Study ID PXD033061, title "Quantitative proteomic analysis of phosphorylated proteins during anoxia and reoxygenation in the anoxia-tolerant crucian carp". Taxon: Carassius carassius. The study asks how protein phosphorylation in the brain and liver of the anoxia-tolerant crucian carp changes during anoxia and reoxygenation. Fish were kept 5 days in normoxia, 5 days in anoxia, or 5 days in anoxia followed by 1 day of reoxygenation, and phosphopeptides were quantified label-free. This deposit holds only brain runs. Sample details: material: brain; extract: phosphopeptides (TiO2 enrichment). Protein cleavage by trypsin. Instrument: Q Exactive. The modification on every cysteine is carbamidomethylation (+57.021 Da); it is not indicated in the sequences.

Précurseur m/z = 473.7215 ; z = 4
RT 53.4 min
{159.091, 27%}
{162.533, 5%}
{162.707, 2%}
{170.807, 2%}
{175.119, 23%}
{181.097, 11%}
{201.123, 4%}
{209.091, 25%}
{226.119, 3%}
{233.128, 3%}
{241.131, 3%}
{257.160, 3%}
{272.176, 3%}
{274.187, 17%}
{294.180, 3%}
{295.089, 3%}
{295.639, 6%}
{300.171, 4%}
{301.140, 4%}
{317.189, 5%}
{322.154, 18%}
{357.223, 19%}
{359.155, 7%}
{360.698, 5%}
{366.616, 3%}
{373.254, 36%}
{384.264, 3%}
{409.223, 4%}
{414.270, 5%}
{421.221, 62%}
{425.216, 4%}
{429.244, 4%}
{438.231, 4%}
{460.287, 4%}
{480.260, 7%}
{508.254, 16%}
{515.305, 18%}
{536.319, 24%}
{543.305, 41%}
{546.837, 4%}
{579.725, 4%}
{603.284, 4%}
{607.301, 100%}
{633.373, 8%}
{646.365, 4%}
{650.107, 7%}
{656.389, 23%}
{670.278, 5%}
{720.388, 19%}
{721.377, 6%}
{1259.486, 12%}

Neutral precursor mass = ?
By the relation M = (m/z − 1.00728) × 4, M is 1890.857 Da.

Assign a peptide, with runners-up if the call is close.
DKDPECHFETPYVVR
Confidence: near certain, 99%

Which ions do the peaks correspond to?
[(175.12, "y1"), (226.12, "b2-H2O"), (257.16, "y2-NH3"), (274.19, "y2"), (317.19, "y5++"), (359.16, "b3"), (373.25, "y3"), (536.32, "y4"), (579.73, "b9++"), (633.37, "y5"), (1259.49, "b10")]

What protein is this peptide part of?
Protein arginine N-methyltransferase 5 (LOC113044973, A0A6P6JLY0, Carassius auratus), residues 487 to 501 (shared; other genes: 1).

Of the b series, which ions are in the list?
b3, b9 and b10.

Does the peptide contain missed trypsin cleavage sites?
Missed cleavage count: 1; located after K2.

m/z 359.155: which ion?
Ion: b3. m/z: 359.155. Corresponds to the first 3 residues (DKD), charge 1+.